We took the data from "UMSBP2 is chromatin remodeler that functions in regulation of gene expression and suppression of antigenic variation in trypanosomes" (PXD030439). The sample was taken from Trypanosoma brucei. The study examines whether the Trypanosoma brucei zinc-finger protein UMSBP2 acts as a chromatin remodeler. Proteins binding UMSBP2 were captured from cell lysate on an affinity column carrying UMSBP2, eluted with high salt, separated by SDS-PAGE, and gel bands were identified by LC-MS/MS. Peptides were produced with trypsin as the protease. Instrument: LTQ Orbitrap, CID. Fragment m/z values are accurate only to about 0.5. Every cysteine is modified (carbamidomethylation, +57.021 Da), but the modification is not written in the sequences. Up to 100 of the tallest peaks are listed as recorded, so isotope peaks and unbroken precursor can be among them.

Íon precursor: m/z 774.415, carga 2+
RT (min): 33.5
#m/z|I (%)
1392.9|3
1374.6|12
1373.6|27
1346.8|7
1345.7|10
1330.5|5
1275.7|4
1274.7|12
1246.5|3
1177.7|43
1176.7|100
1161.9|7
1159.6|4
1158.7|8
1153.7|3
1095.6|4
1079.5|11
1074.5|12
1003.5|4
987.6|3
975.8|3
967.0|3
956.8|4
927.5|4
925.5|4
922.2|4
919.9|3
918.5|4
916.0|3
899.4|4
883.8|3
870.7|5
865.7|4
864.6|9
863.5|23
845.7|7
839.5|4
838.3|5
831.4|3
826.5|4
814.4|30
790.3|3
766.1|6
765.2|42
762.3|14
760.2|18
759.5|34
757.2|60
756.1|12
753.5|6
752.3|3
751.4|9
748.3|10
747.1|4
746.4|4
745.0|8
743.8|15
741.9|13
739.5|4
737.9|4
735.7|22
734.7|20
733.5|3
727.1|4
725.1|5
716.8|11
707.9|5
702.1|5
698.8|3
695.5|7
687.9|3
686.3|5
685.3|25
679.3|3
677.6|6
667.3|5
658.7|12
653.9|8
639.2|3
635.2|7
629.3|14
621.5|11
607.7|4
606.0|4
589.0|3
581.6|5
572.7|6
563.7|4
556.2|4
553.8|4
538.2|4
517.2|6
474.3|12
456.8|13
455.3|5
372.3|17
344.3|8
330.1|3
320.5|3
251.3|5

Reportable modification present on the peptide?
None to report.

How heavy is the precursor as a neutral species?
Neutral mass: 1546.815 Da; formula: (m/z − 1.00728) × 2.

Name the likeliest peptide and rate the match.
SAGRPSEELFSLVR - 99%

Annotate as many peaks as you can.
a4: 344.3
b4: 372.3
y4: 474.3
b6: 556.2
y5: 621.5
b7: 685.3
b7 M+1: 686.3
y12^2+: 695.5
y6: 734.7
p-18^2+: 765.2
b8: 814.4
y7: 863.5
y7 M+1: 864.6
b9: 927.5
b10: 1074.5
y10-18: 1158.7
y10: 1176.7
y10 M+1: 1177.7
b12: 1274.7
b12 M+1: 1275.7
b13: 1373.6
b13 M+1: 1374.6